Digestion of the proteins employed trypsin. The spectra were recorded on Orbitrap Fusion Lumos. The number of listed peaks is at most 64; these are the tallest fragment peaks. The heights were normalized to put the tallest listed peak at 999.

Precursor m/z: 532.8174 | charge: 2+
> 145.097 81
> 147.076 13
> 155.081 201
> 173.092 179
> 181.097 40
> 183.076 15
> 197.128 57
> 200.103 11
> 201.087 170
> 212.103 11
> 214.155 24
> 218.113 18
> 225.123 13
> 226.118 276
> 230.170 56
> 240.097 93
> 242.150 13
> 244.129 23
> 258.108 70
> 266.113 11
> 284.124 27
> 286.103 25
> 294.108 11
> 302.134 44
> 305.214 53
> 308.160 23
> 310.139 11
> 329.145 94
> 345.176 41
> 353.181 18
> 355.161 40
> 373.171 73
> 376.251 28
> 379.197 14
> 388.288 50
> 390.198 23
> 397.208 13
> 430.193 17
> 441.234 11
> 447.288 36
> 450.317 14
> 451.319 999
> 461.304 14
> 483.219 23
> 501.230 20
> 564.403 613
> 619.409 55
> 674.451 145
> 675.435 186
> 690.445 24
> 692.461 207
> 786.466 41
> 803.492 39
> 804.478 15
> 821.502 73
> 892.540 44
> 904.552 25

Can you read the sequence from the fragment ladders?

Precursor at m/z 532.8174 and 2+, hence neutral mass 1063.620 Da.

y series | from C-terminus | start H2O + H+ (19.018):
y1 451.319: +432.301 = K(+304.21)
y2 564.403: +113.084 = L/I
y3 692.461: +128.058 = Q
y4 821.502: +129.041 = E
y5 892.540: +71.038 = A
Gap between the last y ion and the whole peptide (MH+): 172.09 = a gap, perhaps A + T

Take a proton (1.007) as the start and read the b series from the N-terminus:
b2 173.092: +172.085 = a gap, perhaps A + T
b3 244.129: +71.037 = A
b4 373.171: +129.042 = E
b5 501.230: +128.059 = Q
The gap from the last b ion to the whole peptide (MH+, less water) is 545.39, which corresponds to a gap, perhaps K(+304.21) + L/I

These steps get as far as [172.085 Da]AEQLK(tmtpro), leaving the gaps open. Mass does not tell L from I, so L stands for either.

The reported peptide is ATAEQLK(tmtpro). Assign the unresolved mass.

AT accounts for the 172.085 gap (calc. 172.085).
Peptide mass: 1063.620 Da (calculated).

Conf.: high, 99%
Fragment matches: y(1) = 451.319, y(2) = 564.403, b(3)-H2O = 226.118, y(3) = 692.461, b(2)-H2O = 155.081, y(3)-NH3 = 675.435, b(2) = 173.092, AE internal = 201.087, y(3)-H2O = 674.451, AEQ internal = 329.145, EQ-H2O internal = 240.097, a(2) = 145.097, b(4) = 373.171, y(4) = 821.502, EQ internal = 258.108, intact tag = 305.214, y(5) = 892.540, TAE internal = 302.134, a(4) = 345.176, b(4)-H2O = 355.161, y(4)-H2O = 803.492, TAE-H2O internal = 284.124, QL-CO internal = 214.155, b(5)-H2O = 483.219, b(3) = 244.129, b(5) = 501.230, TAEQ internal = 430.193, y(4)-NH3 = 804.478, AE-H2O internal = 183.076, QL internal = 242.150